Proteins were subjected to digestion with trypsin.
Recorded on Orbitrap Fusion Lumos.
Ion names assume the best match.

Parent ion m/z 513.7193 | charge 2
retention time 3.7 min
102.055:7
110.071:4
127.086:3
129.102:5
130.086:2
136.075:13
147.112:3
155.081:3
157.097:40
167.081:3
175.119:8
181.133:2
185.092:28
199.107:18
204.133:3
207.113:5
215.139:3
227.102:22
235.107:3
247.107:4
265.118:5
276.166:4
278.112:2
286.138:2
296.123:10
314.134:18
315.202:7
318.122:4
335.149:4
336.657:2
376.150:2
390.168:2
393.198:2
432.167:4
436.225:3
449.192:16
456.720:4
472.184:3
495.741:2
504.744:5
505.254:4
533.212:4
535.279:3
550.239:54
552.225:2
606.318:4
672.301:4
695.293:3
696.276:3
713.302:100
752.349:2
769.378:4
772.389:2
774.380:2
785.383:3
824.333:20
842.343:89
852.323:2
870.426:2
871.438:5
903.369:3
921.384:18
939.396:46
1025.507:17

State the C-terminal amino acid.
R (arginine).

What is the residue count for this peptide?
Residues: 8.

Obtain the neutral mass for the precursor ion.
Applying (m/z − 1.00728) × 2 yields 1025.424 Da.

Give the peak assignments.
102.06 E immonium, 136.08 Y immonium, 157.10 a2, 167.08 b2-H2O, 175.12 y1, 185.09 b2, 199.11 internal-PE-CO, 227.10 internal-PE, 247.11 internal-YT-H2O, 265.12 internal-YT, 286.14 a3, 296.12 b3-H2O, 314.13 b3, 318.12 y2-NH3, 335.15 y2, 390.17 internal-PEY, 432.17 y3-NH3, 449.19 y3, 533.21 y4-NH3, 550.24 y4, 695.29 y5-H2O, 696.28 y5-NH3, 713.30 y5, 824.33 y6-H2O, 842.34 y6, 852.32 b7, 921.38 y7-H2O, 939.40 y7

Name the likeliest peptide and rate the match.
SPEYTNC[+57.0215]R
Probability correct: 0.99

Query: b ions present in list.
b2, b3 and b7.

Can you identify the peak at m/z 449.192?
Ion: y3. m/z: 449.192. Corresponds to the last 3 residues (NCR), charge 1+.

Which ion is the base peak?
m/z 713.302 is due to y5, that is, the last 5 residues (YTNCR), charge 1+.

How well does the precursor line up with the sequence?
The theoretical m/z is 513.7191, which gives an error of +0.4 ppm.